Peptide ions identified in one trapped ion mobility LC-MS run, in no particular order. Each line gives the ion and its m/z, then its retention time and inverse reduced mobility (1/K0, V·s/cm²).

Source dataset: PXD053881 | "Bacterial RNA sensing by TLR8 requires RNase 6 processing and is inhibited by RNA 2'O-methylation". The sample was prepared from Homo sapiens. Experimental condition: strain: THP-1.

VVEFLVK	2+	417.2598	45.3	0.759
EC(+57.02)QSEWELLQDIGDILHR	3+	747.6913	91.8	0.982
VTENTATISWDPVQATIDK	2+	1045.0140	71.7	1.174
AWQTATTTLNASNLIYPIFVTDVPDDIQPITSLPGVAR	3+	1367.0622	95.1	1.201
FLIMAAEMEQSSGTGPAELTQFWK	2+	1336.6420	90.0	1.341
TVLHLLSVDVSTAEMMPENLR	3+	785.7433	84.6	0.944
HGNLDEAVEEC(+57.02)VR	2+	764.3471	28.9	1.002
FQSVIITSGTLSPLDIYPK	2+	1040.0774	85.3	1.223
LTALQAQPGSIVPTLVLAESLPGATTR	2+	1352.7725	89.7	1.399
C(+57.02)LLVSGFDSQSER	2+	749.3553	52.3	0.996
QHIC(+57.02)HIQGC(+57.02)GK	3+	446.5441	3.1	0.768
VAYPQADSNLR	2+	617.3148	25.1	0.912
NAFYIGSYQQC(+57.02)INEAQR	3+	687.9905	63.3	0.901
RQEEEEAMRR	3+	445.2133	2.8	0.737
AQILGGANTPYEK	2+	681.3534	32.5	0.969
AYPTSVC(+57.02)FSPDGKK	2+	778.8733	33.1	1.033
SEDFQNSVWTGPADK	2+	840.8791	50.6	1.023
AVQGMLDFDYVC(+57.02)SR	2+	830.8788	71.8	1.057
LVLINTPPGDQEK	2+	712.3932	45.2	0.972
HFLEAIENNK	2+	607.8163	29.3	0.912
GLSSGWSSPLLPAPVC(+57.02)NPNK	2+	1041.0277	75.0	1.157
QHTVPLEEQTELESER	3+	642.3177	33.1	0.850
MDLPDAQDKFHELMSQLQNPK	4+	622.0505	81.4	0.855
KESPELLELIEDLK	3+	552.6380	85.5	0.832
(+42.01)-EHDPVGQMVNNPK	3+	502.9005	20.1	0.812
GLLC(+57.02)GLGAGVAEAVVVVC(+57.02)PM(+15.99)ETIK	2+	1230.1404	88.0	1.300
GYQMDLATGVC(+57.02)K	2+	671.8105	43.2	0.958
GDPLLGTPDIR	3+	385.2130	20.4	0.741
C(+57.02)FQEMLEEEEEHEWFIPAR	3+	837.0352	82.7	1.051
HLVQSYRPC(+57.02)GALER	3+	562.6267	20.7	0.847
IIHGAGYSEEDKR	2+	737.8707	7.1	1.048
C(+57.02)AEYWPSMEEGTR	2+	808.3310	50.7	1.012
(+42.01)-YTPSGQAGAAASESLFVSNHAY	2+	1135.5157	73.0	1.229
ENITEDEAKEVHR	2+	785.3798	13.1	1.032
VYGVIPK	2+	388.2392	23.9	0.753
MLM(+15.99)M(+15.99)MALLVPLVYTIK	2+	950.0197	92.0	1.161
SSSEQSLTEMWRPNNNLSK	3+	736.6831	53.2	0.892
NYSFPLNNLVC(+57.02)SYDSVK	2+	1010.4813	81.9	1.165
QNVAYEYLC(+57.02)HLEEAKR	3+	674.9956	61.9	0.879
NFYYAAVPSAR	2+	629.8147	46.6	0.930
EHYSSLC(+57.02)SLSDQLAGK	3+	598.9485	51.0	0.800
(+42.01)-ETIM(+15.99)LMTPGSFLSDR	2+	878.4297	52.4	1.087
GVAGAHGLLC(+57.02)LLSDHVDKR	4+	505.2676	61.1	0.775
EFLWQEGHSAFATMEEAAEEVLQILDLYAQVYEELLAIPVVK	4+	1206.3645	95.7	1.193
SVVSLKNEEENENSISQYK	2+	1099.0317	38.7	1.256
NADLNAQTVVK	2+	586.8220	23.1	0.914
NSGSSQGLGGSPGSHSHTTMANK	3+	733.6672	7.0	0.908
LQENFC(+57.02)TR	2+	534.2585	18.0	0.854
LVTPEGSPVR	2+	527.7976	24.3	0.824
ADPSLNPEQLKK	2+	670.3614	23.7	0.959
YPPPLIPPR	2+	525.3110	46.0	0.859
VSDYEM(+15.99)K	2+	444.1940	6.1	0.770
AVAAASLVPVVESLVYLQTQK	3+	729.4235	93.5	1.007
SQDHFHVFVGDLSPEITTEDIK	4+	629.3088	71.7	0.895
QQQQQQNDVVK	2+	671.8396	6.4	0.963